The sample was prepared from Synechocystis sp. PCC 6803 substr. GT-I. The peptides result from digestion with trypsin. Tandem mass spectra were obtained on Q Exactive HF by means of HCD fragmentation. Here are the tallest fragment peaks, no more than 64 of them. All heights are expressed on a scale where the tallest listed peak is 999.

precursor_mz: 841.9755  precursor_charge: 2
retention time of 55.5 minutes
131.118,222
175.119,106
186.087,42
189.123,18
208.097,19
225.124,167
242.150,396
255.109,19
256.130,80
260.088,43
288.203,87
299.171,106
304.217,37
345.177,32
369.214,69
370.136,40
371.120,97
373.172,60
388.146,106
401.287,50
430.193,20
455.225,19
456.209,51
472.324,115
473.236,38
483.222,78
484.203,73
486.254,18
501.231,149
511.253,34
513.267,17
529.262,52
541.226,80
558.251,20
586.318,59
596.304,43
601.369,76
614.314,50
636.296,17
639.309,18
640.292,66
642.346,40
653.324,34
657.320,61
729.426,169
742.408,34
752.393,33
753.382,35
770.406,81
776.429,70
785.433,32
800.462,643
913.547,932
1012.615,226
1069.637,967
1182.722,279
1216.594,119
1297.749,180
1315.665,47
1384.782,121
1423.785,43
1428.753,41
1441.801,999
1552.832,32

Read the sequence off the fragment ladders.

A precursor at m/z 841.9755 with charge 2+ means a neutral mass of 1681.936 Da.

y series read C-terminus first; origin at water plus a proton (19.018):
y1 175.119: +156.101 = R
y2 288.203: +113.084 = L/I
y3 401.287: +113.084 = L/I
y4 472.324: +71.037 = A
y5 601.369: +129.045 = E
y6 729.426: +128.057 = Q
y7 800.462: +71.036 = A
y8 913.547: +113.085 = L/I
y9 1012.615: +99.068 = V
y10 1069.637: +57.022 = G
y11 1182.722: +113.085 = L/I
y12 1297.749: +115.027 = D
y13 1384.782: +87.033 = S
y14 1441.801: +57.019 = G
Spacing between the final y ion and MH+: 241.14 = a gap, perhaps L/I + Q

b ions: N-terminus first, starting mass one proton (1.007):
b2 242.150: +241.143 = a gap, perhaps L/I + Q
b3 299.171: +57.021 = G
b5 501.231: +202.060 = a gap, perhaps A + M, or D + S
b6 614.314: +113.083 = L/I
b ion 770.406: +156.092 = a gap, perhaps R, or G + V

The steps fix [241.143]GSDLGVLAQEALLR, where a mass stands for residues that they leave open. L = Leu or Ile.

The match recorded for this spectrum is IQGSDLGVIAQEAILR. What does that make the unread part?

The gap of 241.143 is IQ, calculated 241.143.
Total: 1681.936 Da calculated, 1681.936 Da from the precursor.

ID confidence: 99%
Ion assignments:
175.119: y1
288.203: y2
401.287: y3
472.324: y4
601.369: y5
729.426: y6
800.462: y7
913.547: y8
1012.615: y9
1069.637: y10
1182.722: y11
1297.749: y12
1384.782: y13
1441.801: y14
785.433: y15++
242.150: b2
299.171: b3
501.231: b5
614.314: b6
770.406: b8
1423.785: y14-H2O
1552.832: y15-NH3
776.429: y15-H2O++
225.124: b2-NH3
483.222: b5-H2O
484.203: b5-NH3
596.304: b6-H2O
653.324: b7-H2O
752.393: b8-H2O
753.382: b8-NH3
473.236: a5
586.318: a6
742.408: a8
186.087: QG internal
260.088: GSD internal
373.172: GSDL internal
388.146: QGSD internal